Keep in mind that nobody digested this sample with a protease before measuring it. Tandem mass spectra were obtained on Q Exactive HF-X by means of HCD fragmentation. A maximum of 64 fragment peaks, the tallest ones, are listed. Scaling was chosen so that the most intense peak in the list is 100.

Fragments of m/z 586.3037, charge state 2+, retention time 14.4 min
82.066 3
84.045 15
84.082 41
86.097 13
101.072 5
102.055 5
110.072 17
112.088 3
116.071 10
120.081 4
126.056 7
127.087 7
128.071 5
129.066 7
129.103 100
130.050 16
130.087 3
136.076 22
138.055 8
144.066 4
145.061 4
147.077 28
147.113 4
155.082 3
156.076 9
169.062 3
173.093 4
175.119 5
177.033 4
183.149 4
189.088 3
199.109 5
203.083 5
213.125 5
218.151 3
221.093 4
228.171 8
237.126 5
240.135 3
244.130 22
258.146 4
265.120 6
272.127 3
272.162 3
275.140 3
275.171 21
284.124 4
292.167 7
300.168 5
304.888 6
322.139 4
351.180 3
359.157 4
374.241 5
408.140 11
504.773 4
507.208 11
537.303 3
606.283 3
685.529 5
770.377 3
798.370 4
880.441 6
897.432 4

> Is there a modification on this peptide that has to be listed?
Modifications to report: none.

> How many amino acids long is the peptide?
A total of 9 residues.

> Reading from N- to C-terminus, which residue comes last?
The residue is glutamine (Q).

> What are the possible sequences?
YKDEYVVKQ (99%)

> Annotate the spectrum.
ion	m/z
imm E-H2O	84.045
imm K-NH3	84.082
imm Q	101.072
imm E	102.055
y1-H2O	129.066
y1-NH3	130.050
imm Y	136.076
y1	147.077
y2-NH3	258.146
b2-NH3	275.140
y2	275.171
b2	292.167
y3	374.241
int DEY	408.140
y8++	504.773
int DEYV	507.208
a6	770.377
b6	798.370
y7	880.441
b7	897.432